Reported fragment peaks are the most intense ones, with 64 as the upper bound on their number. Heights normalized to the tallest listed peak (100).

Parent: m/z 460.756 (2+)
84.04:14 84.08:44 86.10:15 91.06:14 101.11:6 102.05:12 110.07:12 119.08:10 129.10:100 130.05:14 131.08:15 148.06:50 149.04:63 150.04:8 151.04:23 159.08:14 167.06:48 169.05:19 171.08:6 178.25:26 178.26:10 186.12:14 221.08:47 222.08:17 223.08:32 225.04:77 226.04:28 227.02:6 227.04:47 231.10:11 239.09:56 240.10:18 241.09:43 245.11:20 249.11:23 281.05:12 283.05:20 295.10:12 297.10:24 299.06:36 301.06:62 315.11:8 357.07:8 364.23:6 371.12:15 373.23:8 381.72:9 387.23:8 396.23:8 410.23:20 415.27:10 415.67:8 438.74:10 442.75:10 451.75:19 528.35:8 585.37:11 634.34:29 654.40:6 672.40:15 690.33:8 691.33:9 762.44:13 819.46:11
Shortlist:
#1 TGKKIGSTE, very high, 99%
Monoisotopic mass: 919.4975 Da | Share of listed intensity explained: 27% | Backbone bonds with an ion: 8 of 8 | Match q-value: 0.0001 | Species: Homo sapiens | Order taken from the database: none
Assignments: 148.06 y1, 249.11 y2, 634.34 y6, 762.44 y7, 381.72 y7(2+), 819.46 y8, 410.23 y8(2+), 159.08 b2, 415.27 b4, 528.35 b5, 585.37 b6, 672.40 b7, 387.23 b8(2+), 130.05 y1-18, 231.10 y2-18, 654.40 b7-18, 131.08 a2, 451.75 precursor-18(2+), 84.04 imm(E-18), 84.08 imm(K-17), 86.10 imm(L/I), 101.11 imm(K), 102.05 imm(E)

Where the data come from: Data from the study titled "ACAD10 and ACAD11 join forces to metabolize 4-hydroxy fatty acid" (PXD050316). Derived from Homo sapiens. The study examines how ACAD10 and ACAD11 metabolize 4-hydroxy fatty acids and how ACAD10 is internally cleaved during maturation. This dataset contains proteomic analysis of HA-tagged ACAD10 pulled down from HepG2 cells, used to map the internal cleavage site of ACAD10 by searching with trypsin or GluC (semi-specific) digestion settings. Recorded for this sample: material: cell lysate affinity pull-down; extract: anti-HA pull-down. Enzyme: Glu-C. Run on Orbitrap Fusion Lumos, fragmented with HCD.